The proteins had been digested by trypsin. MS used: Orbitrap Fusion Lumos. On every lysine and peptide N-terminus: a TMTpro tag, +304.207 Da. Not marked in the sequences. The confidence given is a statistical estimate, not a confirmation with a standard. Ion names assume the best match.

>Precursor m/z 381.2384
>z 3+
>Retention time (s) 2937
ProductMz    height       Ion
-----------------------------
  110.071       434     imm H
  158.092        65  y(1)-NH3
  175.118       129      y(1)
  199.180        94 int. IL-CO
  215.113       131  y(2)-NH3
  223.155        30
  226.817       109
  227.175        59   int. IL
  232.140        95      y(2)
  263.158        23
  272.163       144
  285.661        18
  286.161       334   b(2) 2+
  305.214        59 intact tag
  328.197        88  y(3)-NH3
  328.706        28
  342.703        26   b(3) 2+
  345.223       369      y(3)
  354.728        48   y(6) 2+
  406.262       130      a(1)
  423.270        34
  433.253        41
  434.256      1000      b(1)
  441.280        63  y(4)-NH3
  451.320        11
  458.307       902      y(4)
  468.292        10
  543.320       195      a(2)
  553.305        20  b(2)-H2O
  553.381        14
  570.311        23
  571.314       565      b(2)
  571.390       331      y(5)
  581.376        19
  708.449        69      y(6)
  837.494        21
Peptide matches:
1. EHILLGR	0.99
Modified residues: only the fixed ones | Mass error: -0.5 ppm | Matched intensity: 91% | Backbone bonds with an ion: 6 of 6 | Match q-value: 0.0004 | Measured neutral mass: 1140.693 Da | Order not shown by the fragments: none